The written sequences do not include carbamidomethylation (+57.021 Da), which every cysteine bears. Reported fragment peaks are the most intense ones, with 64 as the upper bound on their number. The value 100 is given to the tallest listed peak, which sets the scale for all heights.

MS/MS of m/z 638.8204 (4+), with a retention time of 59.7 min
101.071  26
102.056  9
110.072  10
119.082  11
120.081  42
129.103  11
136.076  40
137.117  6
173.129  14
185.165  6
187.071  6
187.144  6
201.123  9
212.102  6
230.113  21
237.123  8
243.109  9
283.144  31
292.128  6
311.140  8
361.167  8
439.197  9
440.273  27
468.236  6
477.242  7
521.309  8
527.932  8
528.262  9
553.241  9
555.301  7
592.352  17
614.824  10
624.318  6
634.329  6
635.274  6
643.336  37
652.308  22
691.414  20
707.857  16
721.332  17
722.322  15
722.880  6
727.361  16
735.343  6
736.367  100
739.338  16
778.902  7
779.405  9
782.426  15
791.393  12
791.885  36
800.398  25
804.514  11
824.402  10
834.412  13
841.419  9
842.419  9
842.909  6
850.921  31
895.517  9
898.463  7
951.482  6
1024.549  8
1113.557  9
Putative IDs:
* FYQNVSITQGEGGFEINLDHRK: confident, 99%
Mods: none; Theoretical neutral mass: 2551.2455 Da; Precursor mass error: +2.7 ppm; From protein: ATP synthase mitochondrial F1 complex assembly factor 2 (ATPAF2, Q8N5M1); Protein positions: 49-70; Organism: Homo sapiens; Measured neutral mass: 2551.252 Da
Fragment matches: 101.071 is immonium Q; 102.056 is immonium E; 110.072 is immonium H; 120.081 is immonium F; 129.103 is y1-H2O; 136.076 is immonium Y; 173.129 is int SI-CO; 187.071 is int GE; 201.123 is int SI; 212.102 is int TQ-H2O; 230.113 is int TQ; 243.109 is int QN; 283.144 is a2; 292.128 is int YQ; 311.140 is b2; 439.197 is b3; 440.273 is y3; 553.241 is b4; 555.301 is y4; 614.824 is y10^2; 624.318 is a5; 643.336 is y11^2; 652.308 is b5; 707.857 is y12^2; 721.332 is b6-H2O; 727.361 is y13-H2O^2; 736.367 is y13^2; 739.338 is b6; 782.426 is y6; 791.393 is y14-H2O^2; 791.885 is y14-NH3^2; 800.398 is y14^2; 834.412 is b7-H2O; 850.921 is y15^2; 895.517 is y7; 898.463 is y16-H2O^2; 1024.549 is y8

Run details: Origin (species): Homo sapiens. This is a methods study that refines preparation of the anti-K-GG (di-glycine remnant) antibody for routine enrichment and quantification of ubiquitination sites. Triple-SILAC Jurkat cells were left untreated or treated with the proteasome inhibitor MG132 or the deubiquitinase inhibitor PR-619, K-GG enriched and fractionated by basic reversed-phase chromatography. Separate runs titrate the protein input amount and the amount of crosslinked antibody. Sample conditions: strain: Jurkat; extract: K-GG peptide immunoprecipitation; method: SILAC triple labelling (light/medium/heavy), basic reversed-phase fractionation; fraction: basic reversed-phase fraction 3. Digestion: trypsin. Fragmentation: HCD.